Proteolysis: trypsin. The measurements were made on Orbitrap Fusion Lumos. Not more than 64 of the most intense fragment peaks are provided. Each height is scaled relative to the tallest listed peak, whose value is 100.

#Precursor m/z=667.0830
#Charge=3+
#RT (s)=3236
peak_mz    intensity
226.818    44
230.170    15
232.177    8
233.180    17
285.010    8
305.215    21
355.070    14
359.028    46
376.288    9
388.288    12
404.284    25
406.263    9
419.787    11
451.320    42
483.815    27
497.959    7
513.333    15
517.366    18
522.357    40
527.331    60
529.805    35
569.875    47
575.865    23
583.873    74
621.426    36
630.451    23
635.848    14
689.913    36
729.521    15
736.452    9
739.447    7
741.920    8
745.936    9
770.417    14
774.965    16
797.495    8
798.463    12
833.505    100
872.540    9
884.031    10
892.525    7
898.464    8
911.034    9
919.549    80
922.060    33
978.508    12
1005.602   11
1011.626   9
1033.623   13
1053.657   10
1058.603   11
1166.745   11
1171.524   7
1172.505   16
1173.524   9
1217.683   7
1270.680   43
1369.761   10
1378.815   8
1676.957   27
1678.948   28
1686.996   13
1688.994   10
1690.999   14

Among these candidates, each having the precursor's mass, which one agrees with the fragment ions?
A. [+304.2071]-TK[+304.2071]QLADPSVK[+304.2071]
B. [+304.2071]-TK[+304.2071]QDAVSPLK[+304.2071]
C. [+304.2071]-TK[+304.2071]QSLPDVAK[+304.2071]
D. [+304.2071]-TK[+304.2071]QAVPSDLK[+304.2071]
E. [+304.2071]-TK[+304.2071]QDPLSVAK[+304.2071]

Chosen: C ([+304.2071]-TK[+304.2071]QSLPDVAK[+304.2071]).

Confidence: near certain
Matched peaks: y1+ +K[+304.2071] 451.32; y2+ +A 522.36; y3+ +V 621.43; y4+ +D 736.45; y5+ +P 833.51; y7+ +SL 1033.62; y9++ +K[+304.2071]Q 797.50; b1+ +[+304.2071]-T 406.26; b2++ +K[+304.2071] 419.79; b3++ +Q 483.82; b4+ +S 1053.66; b4++ 527.33; b5+ +L 1166.75; b5++ 583.87; b7+ +PD 1378.82; b7++ 689.91; b8++ +V 739.45; b9++ +A 774.97; tag ion 305.22